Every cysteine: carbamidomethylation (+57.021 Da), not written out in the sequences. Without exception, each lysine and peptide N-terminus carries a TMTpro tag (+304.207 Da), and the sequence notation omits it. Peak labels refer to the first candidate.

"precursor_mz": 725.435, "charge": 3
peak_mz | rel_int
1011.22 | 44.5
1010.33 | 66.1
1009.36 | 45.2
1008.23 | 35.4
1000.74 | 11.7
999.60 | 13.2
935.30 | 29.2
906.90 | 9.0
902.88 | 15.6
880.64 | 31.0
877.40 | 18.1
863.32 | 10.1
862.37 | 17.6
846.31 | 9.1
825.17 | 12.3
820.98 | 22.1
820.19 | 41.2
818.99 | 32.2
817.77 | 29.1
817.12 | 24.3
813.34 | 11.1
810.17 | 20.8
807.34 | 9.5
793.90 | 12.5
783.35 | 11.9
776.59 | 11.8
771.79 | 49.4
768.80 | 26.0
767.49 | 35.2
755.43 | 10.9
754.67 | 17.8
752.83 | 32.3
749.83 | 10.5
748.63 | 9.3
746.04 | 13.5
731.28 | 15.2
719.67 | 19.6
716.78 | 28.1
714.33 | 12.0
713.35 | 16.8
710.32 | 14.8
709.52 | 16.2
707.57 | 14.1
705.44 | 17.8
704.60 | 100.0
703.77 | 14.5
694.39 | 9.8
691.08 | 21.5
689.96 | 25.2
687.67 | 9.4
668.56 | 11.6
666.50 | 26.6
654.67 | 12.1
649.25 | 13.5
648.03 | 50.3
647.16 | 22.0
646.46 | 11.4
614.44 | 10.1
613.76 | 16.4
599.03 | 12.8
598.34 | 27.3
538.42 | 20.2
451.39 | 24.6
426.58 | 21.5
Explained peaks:
m/z 451.39: y1
m/z 538.42: y2
m/z 666.50: y3
m/z 767.49: y4
m/z 880.64: y5
m/z 648.03: b6++
m/z 704.60: b7++
m/z 818.99: b9++
m/z 709.52: a1
m/z 598.34: b5++ or y8++
First choice: KDQSQVLTQSK
Confidence: very high, 99%
Other possibilities: none found
PTMs: only the fixed ones
Chemical formula: C76[13C]21H167N19[15N]6O29
Theoretical neutral mass: 2173.2888 Da
Intensity explained: 26%
Cleavages seen: 5 of 10
From protein: AP-4 complex subunit epsilon-1 (AP4E1, Q9UPM8)
Position in protein: 748-758
Species: Homo sapiens
Precursor neutral mass: 2173.283 Da

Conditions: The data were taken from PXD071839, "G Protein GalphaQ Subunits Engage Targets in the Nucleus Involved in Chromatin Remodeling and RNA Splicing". The analysed material came from Homo sapiens. The sample: strain: HEK293A; material: cells; extract: streptavidin pulldown of biotinylated proteins; multiplexed conditions: Galphaq(Q209L)-TurboID, Galphaq(wild type)-TurboID, TurboID-CaaX control. The proteins underwent trypsin digestion. Spectra were acquired by CID fragmentation; the instrument was Orbitrap Fusion. The fragment scans are low resolution (about ±0.5 m/z).